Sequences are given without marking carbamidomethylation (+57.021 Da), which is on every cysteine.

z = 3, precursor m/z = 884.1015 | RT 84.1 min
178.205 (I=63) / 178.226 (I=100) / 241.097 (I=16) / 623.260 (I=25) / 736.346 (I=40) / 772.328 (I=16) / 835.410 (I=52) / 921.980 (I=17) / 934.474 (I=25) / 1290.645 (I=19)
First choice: GLLDQNGFTADDINK(gg)VVLCGGSSR
Confidence: 0.60
Measured neutral mass: 2649.283 Da
Fragment assignments: 623.260 y6 | 736.346 y7 | 835.410 y8 | 934.474 y9 | 1290.645 y11

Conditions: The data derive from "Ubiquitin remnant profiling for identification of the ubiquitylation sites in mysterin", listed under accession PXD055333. In terms of species, the sample is from Homo sapiens. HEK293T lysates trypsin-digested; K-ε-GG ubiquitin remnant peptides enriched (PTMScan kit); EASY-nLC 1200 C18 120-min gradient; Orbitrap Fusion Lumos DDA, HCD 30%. The sample: strain: HEK293T; material: cells; genotype: mysterin ATPase mutant (K2426A/K2775A) overexpression; extract: K-ε-GG ubiquitin remnant peptide enrichment. Digest: trypsin. For these measurements the instrument was Orbitrap Fusion Lumos and fragmentation was done by HCD.